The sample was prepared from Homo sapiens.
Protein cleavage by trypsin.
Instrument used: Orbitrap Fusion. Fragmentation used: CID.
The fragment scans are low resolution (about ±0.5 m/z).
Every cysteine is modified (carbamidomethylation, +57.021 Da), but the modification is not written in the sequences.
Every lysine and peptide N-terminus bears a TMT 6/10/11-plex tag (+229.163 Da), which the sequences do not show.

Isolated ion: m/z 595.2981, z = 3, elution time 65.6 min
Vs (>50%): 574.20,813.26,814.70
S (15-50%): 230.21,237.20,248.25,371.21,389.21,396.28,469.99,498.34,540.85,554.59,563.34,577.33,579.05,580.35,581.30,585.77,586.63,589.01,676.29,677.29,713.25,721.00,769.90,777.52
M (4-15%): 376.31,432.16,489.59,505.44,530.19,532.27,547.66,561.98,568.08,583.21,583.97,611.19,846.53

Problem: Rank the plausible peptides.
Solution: YHFNM[+15.9949]GLLMGEAR [99%]

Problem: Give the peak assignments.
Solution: 432.16 (y4), 563.34 (y5), 676.29 (y6), 846.53 (y8), 530.19 (b2), 396.28 (b4^2), 469.99 (b5^2), 498.34 (b6^2), 611.19 (b8^2), 769.90 (b11^2), 554.59 (y10^2 or b7^2)

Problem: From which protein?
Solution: Glutamine--tRNA ligase (QARS1, P47897), residues 142 to 154.